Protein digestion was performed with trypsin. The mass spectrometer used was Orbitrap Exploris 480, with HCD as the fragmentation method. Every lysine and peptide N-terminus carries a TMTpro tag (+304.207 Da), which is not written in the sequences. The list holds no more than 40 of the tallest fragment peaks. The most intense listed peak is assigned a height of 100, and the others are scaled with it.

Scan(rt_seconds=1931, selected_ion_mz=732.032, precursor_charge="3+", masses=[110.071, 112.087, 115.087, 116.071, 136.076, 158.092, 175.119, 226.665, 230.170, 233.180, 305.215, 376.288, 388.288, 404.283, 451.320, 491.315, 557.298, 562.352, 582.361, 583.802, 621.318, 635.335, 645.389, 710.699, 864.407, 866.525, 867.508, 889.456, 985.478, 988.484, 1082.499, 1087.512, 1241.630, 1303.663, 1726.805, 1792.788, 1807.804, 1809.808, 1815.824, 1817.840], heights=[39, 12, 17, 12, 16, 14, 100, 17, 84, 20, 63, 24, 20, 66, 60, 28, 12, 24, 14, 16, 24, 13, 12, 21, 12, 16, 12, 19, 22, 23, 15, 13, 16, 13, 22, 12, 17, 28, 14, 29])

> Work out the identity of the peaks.
  175.119 y(1)
  867.508 y(4)
  1241.630 y(7)
  621.318 y(7) 2+
  404.283 b(1)
  491.315 b(2)
  562.352 b(3)
  1082.499 b(7)
  158.092 y(1)-NH3
  1726.805 y(12)-CH4SO
  645.389 b(4)-CH4SO
  889.456 b(6)-CH4SO
  376.288 a(1)
  710.699 precursor-CH4SO 3+
  112.087 imm R-NH3
  305.215 whole tag

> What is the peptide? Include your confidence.
#1 VSAM(ox)EDEMNEMKR (99%)

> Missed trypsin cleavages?
n = 1; after K12.

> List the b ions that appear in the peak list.
b1, b2, b3 and b7.